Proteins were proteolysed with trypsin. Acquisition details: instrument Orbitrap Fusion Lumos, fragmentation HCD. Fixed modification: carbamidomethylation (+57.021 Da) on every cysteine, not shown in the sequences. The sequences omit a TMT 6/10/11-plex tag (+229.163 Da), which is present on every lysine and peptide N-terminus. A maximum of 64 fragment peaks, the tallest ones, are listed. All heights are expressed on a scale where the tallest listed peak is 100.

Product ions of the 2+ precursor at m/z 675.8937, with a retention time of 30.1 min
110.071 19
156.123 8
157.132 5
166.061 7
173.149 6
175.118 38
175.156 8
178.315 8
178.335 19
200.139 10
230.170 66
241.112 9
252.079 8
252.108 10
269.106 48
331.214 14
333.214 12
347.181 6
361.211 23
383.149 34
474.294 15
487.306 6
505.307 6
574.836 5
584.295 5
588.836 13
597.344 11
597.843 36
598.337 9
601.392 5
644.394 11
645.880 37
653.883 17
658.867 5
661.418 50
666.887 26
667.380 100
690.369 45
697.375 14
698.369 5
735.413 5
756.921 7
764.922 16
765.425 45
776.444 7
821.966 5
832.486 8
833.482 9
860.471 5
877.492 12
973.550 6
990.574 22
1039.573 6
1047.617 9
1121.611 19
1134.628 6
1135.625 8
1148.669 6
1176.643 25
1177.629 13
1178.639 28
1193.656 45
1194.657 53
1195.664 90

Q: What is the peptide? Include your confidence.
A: MLTDKER
Chance of being right: 99%

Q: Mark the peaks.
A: 175.118 y1+ | 230.170 cleaved tag | 333.214 a1+ | 361.211 b1+ | 474.294 b2+ | 588.836 b6++ | 644.394 y3-NH3+ | 661.418 y3+ | 666.887 precursor-H2O++ | 667.380 precursor-NH3++ | 690.369 b4+ | 776.444 y4+ | 860.471 y5-NH3+ | 877.492 y5+ | 973.550 y6-NH3+ | 990.574 y6+ | 1047.617 b5+

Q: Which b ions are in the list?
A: b1, b2, b4, b5 and b6.

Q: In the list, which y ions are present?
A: y1, y3, y4, y5 and y6.